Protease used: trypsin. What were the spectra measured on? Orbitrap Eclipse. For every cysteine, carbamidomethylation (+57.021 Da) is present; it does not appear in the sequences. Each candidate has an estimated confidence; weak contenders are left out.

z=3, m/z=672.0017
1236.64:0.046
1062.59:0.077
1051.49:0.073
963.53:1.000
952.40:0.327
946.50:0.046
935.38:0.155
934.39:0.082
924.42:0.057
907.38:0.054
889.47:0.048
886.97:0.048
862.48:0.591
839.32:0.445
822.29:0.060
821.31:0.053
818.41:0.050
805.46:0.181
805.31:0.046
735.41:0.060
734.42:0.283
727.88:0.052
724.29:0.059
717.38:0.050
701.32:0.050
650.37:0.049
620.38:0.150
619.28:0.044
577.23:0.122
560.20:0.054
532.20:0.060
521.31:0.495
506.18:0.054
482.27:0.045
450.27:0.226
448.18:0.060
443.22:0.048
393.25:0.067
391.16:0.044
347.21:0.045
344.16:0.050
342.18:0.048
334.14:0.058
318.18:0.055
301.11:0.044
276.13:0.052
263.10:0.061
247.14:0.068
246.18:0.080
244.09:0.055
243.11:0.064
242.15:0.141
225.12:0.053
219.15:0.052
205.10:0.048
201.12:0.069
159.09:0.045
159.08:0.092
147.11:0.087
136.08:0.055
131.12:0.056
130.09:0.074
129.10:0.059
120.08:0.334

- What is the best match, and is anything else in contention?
  #1 FGENEFDLVTGANVAGFVK (confident, 99%)

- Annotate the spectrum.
  - 120.08: imm. F
- 129.10: y1-H2O
- 130.09: y1-NH3
- 147.11: y1
- 159.08: internal-TG
- 201.12: internal-VT
- 205.10: b2
- 219.15: internal-FV-CO
- 243.11: internal-GAN
- 244.09: internal-EN
- 246.18: y2
- 247.14: internal-FV
- 263.10: internal-FD
- 276.13: internal-AGF
- 301.11: internal-GEN
- 334.14: b3
- 342.18: internal-GANV
- 344.16: internal-TGAN
- 391.16: internal-NEF
- 393.25: y3
- 448.18: b4
- 450.27: y4
- 482.27: y10²⁺
- 506.18: internal-NEFD
- 521.31: y5
- 560.20: b5-NH3
- 577.23: b5
- 620.38: y6
- 724.29: b6
- 734.42: y7
- 805.46: y8
- 821.31: b7-H2O
- 822.29: b7-NH3
- 839.32: b7
- 862.48: y9
- 934.39: b8-H2O
- 935.38: b8-NH3
- 946.50: y10-NH3
- 952.40: b8
- 963.53: y10
- 1062.59: y11

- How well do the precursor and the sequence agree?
  By calculation the m/z is 672.0021, which means an error of -0.5 ppm.